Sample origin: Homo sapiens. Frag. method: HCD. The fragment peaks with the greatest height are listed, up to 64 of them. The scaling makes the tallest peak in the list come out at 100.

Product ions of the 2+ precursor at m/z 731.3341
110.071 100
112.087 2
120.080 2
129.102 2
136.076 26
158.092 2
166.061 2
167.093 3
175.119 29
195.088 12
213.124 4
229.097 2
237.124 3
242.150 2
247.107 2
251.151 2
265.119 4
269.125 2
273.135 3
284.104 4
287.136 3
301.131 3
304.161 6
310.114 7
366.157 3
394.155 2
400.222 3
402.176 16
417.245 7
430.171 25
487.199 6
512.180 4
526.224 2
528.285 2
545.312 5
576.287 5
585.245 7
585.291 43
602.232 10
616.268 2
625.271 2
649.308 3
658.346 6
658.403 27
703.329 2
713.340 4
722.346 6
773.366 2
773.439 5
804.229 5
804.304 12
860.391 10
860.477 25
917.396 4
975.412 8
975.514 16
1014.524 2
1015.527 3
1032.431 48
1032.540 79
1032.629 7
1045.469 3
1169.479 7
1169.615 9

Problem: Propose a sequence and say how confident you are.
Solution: [Acetyl]-SYHGDSDLQLER (99%)

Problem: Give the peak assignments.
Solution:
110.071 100 Imm-H
112.087 2 Imm-R-NH3
120.080 2 unassigned
129.102 2 unassigned
136.076 26 Imm-Y
158.092 2 y1-NH3
166.061 2 unassigned
167.093 3 internal-HG-CO
175.119 29 y1
195.088 12 internal-HG
213.124 4 unassigned
229.097 2 unassigned
237.124 3 unassigned
242.150 2 internal-LQ
247.107 2 unassigned
251.151 2 unassigned
265.119 4 a2
269.125 2 unassigned
273.135 3 internal-YH-CO
284.104 4 unassigned
287.136 3 y2-NH3
301.131 3 internal-YH
304.161 6 y2
310.114 7 internal-HGD
366.157 3 unassigned
394.155 2 unassigned
400.222 3 y3-NH3
402.176 16 a3
417.245 7 y3
430.171 25 b3
487.199 6 b4
512.180 4 unassigned
526.224 2 unassigned
528.285 2 y4-NH3
545.312 5 y4
576.287 5 y10-H2O²⁺
585.245 7 unassigned
585.291 43 y10²⁺
602.232 10 b5
616.268 2 unassigned
625.271 2 unassigned
649.308 3 unassigned
658.346 6 unassigned
658.403 27 y5
703.329 2 unassigned
713.340 4 unassigned
722.346 6 prec-H2O²⁺
773.366 2 unassigned
773.439 5 unassigned
804.229 5 unassigned
804.304 12 unassigned
860.391 10 unassigned
860.477 25 unassigned
917.396 4 unassigned
975.412 8 unassigned
975.514 16 unassigned
1014.524 2 unassigned
1015.527 3 unassigned
1032.431 48 unassigned
1032.540 79 unassigned
1032.629 7 unassigned
1045.469 3 unassigned
1169.479 7 unassigned
1169.615 9 unassigned

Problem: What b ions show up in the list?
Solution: b3, b4 and b5.

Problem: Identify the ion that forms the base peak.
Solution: The signal at m/z 110.071 is annotated Imm-H: the immonium ion of histidine.